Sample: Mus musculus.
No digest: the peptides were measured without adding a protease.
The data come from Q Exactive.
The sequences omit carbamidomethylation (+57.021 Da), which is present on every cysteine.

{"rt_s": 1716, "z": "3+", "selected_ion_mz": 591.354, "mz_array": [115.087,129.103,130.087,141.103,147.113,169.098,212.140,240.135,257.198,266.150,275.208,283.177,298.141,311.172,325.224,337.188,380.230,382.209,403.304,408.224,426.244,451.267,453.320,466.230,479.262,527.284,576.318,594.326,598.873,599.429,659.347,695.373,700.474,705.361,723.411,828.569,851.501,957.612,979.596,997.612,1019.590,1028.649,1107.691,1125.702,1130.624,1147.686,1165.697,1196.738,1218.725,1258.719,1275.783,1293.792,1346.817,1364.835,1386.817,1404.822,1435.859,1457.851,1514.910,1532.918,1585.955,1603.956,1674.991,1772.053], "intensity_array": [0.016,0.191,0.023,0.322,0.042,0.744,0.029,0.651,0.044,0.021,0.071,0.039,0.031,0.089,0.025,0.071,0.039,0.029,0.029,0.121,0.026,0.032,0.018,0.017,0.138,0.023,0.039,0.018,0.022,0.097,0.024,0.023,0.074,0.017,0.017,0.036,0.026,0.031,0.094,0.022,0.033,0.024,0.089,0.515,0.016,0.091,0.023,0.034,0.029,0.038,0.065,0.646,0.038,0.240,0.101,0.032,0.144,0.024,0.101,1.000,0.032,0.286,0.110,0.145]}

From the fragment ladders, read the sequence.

Charge 3+ and m/z 591.354 put the neutral mass of the precursor at 1771.040 Da.

y series, read from the C-terminus, starting from water plus a proton (19.018):
y1 147.113: +128.095 = K
y2 275.208: +128.095 = K
y3 403.304: +128.096 = K
y5 599.429: +196.125 = a mass that would fit P + V
y6 700.474: +101.045 = T
y7 828.569: +128.095 = K
y8 957.612: +129.043 = E
y9 1028.649: +71.037 = A
y10 1125.702: +97.053 = P
y11 1196.738: +71.036 = A
y12 1293.792: +97.054 = P
y13 1364.835: +71.043 = A
y14 1435.859: +71.024 = A
y15 1532.918: +97.059 = P
y16 1603.956: +71.038 = A
y17 1674.991: +71.035 = A
Gap between the last y ion and the whole peptide (MH+): 97.06 = P

b-ion ladder, read starting at the N-terminus, from a single proton (1.007):
b2 169.098: +168.091 = a mass that would fit A + P
b3 240.135: +71.037 = A
b4 337.188: +97.053 = P
b5 408.224: +71.036 = A
b6 479.262: +71.038 = A
b7 576.318: +97.056 = P

From these steps alone: PAAPAAPAPAEKT[196.125]KKK.

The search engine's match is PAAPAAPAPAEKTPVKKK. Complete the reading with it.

PV weighs 196.121, for the gap of 196.125.
Total: 1771.036 Da calculated, 1771.040 Da from the precursor.

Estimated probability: 99%
Peak assignments:
147.11  y1
275.21  y2
403.30  y3
599.43  y5
700.47  y6
828.57  y7
957.61  y8
1028.65  y9
1125.70  y10
1196.74  y11
598.87  y11++
1293.79  y12
1364.84  y13
1435.86  y14
1532.92  y15
1603.96  y16
1674.99  y17
169.10  b2
240.14  b3
337.19  b4
408.22  b5
479.26  b6
576.32  b7
129.10  y1-H2O
130.09  y1-NH3
257.20  y2-H2O
1107.69  y10-H2O
1275.78  y12-H2O
1346.82  y13-H2O
1514.91  y15-H2O
1585.96  y16-H2O
141.10  a2
212.14  a3
380.23  a5
451.27  a6
1772.05  p
266.15  internal-PAP
298.14  internal-PAE
311.17  internal-AAPA
325.22  internal-PVK
453.32  internal-PVKK
466.23  internal-PAPAE
527.28  internal-PAEKT
594.33  internal-PAPAEK